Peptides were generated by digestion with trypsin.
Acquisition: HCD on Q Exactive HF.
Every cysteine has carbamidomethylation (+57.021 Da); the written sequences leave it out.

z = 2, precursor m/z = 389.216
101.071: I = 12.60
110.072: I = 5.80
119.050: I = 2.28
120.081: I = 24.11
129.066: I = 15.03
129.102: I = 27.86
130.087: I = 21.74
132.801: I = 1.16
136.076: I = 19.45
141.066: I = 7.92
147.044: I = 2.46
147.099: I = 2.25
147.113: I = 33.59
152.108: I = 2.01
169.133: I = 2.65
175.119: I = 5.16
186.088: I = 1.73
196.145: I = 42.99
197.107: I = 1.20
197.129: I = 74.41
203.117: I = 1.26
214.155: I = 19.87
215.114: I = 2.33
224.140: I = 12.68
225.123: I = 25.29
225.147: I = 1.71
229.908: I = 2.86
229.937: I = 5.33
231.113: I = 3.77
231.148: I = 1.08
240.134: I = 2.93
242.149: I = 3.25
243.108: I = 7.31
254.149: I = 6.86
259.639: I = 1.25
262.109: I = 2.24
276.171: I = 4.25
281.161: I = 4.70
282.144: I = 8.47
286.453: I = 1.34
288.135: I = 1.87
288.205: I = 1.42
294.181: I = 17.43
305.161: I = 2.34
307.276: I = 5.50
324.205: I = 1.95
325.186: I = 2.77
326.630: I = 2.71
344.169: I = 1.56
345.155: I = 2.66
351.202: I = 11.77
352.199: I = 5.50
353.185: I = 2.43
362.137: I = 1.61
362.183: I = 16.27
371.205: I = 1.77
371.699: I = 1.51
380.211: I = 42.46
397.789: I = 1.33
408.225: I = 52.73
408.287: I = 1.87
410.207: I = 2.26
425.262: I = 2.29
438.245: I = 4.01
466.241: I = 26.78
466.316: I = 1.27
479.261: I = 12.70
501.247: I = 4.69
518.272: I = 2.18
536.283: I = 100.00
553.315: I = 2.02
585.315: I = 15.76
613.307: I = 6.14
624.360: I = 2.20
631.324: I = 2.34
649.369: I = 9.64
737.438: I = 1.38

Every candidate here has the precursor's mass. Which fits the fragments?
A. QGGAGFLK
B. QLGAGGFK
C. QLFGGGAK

Pick B, QLGAGGFK.

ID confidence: confident
Labelled peaks:
a1	101.071
Imm-F	120.081
GA internal	129.066
y1-18	129.102
y1-17	130.087
y1	147.113
GAG internal	186.088
a2	214.155
b2-18	224.140
b2-17	225.123
y5^2	240.134
b2	242.149
GAGG internal	243.108
y2-18	276.171
b3-18	281.161
b3-17	282.144
y2	294.181
y7^2	325.186
y3	351.202
b4-18	352.199
b4-17	353.185
p-18^2	380.211
y4	408.225
b5-17	410.207
b6-18	466.241
y5	479.261
y6	536.283
b7-18	613.307
b7	631.324
y7	649.369